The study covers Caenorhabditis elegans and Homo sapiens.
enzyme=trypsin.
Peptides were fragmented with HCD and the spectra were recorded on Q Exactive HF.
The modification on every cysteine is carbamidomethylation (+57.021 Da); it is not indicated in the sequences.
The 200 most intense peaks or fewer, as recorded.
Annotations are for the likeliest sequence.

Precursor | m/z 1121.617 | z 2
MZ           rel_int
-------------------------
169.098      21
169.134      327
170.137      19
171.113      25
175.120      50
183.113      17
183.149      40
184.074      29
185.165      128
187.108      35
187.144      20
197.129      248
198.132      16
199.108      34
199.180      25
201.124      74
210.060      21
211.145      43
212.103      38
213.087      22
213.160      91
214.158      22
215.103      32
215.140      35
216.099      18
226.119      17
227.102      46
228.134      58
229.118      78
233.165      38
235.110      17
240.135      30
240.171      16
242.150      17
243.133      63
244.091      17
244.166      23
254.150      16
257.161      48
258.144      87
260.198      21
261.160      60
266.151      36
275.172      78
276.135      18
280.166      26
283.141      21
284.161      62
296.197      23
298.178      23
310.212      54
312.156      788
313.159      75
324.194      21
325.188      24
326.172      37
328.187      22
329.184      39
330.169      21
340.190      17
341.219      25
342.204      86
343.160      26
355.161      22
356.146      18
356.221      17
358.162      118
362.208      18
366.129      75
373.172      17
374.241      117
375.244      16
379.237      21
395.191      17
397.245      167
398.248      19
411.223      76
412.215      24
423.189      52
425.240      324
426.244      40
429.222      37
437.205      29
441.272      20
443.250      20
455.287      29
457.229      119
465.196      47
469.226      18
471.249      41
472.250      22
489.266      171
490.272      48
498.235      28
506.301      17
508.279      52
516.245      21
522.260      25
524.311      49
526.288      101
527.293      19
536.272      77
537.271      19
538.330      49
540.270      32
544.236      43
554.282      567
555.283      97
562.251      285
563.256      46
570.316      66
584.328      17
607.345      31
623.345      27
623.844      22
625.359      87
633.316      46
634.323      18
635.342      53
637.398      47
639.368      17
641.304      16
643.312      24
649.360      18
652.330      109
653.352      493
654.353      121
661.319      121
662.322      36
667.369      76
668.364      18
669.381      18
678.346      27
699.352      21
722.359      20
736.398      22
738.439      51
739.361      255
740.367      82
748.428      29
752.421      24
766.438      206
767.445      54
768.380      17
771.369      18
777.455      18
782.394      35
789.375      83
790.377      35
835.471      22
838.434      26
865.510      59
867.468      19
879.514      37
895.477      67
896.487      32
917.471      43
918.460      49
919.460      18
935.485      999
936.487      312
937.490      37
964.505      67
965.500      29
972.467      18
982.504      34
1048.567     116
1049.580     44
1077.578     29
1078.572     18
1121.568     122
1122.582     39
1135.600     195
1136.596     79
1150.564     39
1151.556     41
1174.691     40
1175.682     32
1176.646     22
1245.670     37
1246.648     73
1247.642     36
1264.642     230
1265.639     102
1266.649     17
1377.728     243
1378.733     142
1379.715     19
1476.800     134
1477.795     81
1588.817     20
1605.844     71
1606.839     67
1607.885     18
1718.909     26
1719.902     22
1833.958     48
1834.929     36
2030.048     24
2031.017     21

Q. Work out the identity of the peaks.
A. 275.172 y2 | 374.241 y3 | 489.266 y4 | 652.330 y5 | 739.361 y6 | 838.434 y7 | 935.485 y8 | 1048.567 y9 | 1135.600 y10 | 1264.642 y11 | 1377.728 y12 | 1476.800 y13 | 1605.844 y14 | 1718.909 y15 | 1833.958 y16 | 917.471 y16(2+) | 2030.048 y18 | 213.160 b2 | 310.212 b3 | 524.311 b5 | 637.398 b6 | 766.438 b7 | 865.510 b8 | 257.161 y2-H2O | 258.144 y2-NH3 | 471.249 y4-H2O | 918.460 y8-NH3 | 1246.648 y11-H2O | 1588.817 y14-NH3 | 506.301 b5-H2O | 748.428 b7-H2O | 1176.646 b11-H2O | 185.165 a2 | 738.439 a7 | 266.151 int(PVS-H2O) | 280.166 int(SIP-H2O) | 284.161 int(PVS) | 296.197 int(VPV) | 298.178 int(SIP) | 312.156 int(PVD) | 324.194 int(LEV-H2O) | 328.187 int(VDL) | 330.169 int(IES) | 342.204 int(LEV) | 343.160 int(DVQ) | 358.162 int(DLE) | 366.129 int(SYD) | 397.245 int(SIPV) | 411.223 int(VPVD) | 425.240 int(PVDL) | 443.250 int(IESI) | 455.287 int(LEVI) | 457.229 int(VDLE) | 465.196 int(VSYD) | 554.282 int(PVDLE) | 562.251 int(PVSYD) | 653.352 int(PVDLEV) | 661.319 int(PVSYDV) | 313.159 int(PVD) isotope | 375.244 y3 isotope | 398.248 int(SIPV) isotope | 426.244 int(PVDL) isotope | 472.250 y4-H2O isotope | 490.272 y4 isotope | 555.283 int(PVDLE) isotope | 563.256 int(PVSYD) isotope | 654.353 int(PVDLEV) isotope | 662.322 int(PVSYDV) isotope | 740.367 y6 isotope | 767.445 b7 isotope | 919.460 y8-NH3 isotope | 936.487 y8 isotope | 937.490 y8 2nd isotope | 1049.580 y9 isotope | 1136.596 y10 isotope | 1247.642 y11-H2O isotope | 1265.639 y11 isotope | 1266.649 y11 2nd isotope | 1378.733 y12 isotope | 1477.795 y13 isotope | 1606.839 y14 isotope | 1719.902 y15 isotope

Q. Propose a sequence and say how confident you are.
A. LVPVDLEVIESIPVSYDVQK
Probability correct: 99%

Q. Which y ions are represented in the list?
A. y2, y3, y4, y5, y6, y7, y8, y9, y10, y11, y12, y13, y14, y15, y16 and y18.